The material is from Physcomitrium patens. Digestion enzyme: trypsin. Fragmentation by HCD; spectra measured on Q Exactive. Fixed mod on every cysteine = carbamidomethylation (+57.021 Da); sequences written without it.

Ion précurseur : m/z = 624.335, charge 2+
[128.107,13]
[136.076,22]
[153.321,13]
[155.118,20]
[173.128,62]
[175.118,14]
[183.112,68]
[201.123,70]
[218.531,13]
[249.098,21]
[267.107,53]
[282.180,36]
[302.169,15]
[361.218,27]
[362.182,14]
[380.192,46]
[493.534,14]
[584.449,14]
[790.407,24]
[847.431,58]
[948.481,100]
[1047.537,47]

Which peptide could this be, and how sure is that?
VTVTGSNIDVSR
Match probability: 0.99

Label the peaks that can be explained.
* 175.118 = y1
* 361.218 = y3
* 790.407 = y7
* 847.431 = y8
* 948.481 = y9
* 1047.537 = y10
* 201.123 = b2
* 183.112 = b2-H2O
* 282.180 = b3-H2O
* 173.128 = a2
* 302.169 = internal TVT

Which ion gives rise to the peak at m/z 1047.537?
The identity of the m/z 1047.537 peak is y10: the last 10 residues (VTGSNIDVSR), charge 1+.

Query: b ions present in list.
b2.